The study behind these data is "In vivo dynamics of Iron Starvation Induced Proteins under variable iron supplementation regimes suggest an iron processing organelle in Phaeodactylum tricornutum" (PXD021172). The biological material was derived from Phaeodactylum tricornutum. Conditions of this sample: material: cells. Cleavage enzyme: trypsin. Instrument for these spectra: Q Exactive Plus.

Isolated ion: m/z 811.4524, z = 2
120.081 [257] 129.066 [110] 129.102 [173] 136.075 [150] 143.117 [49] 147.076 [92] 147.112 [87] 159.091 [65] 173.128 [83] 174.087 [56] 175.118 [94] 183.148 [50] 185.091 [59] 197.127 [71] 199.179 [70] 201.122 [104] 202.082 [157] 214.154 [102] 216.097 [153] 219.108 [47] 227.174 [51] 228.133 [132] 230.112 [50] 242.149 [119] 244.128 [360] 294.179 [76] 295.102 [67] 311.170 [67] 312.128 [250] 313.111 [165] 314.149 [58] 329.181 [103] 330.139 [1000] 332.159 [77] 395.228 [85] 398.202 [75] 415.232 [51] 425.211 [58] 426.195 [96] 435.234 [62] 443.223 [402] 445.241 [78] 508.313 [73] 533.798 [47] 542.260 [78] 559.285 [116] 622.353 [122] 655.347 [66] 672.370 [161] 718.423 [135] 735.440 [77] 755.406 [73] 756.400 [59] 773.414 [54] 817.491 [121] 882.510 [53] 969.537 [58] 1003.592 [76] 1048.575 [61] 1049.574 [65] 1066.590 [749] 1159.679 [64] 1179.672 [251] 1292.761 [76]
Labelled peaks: 147.112 y1 +K, 294.179 y2 +F, 395.228 y3 +T, 508.313 y4 +L, 622.353 y5 +N, 735.440 y6 +L, 882.510 y7 +F, 969.537 y8 +S, 1066.590 y9 +P, 533.798 y9++, 1179.672 y10 +L, 1292.761 y11 +I, 202.082 b2 +NS, 330.139 b3 +Q, 443.223 b4 +I, 129.102 y1-H2O, 1048.575 y9-H2O, 312.128 b3-H2O, 313.111 b3-NH3, 425.211 b4-H2O, 426.195 b4-NH3, 174.087 a2, 185.091 internal PS, 199.179 internal IL-CO, 214.154 internal QI-CO, 216.097 internal SQ, 227.174 internal IL, 228.133 internal LN, 242.149 internal QI, 311.170 internal SQI-H2O, 314.149 internal PSF-H2O, 329.181 internal SQI, 332.159 internal PSF, 445.241 internal LPSF, 559.285 internal PSFLN, 672.370 internal PSFLNL, 120.081 Imm-F, 1049.574 y9-H2O iso1
Match: NSQILPSFLNLTFK 99%
Elemental formula: C76H120N18O21; Theoretical neutral mass: 1620.8875 Da; Precursor error: +1.7 ppm; Cleavages seen: 12 of 13; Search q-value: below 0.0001; Residues the ladder does not order: N1-S2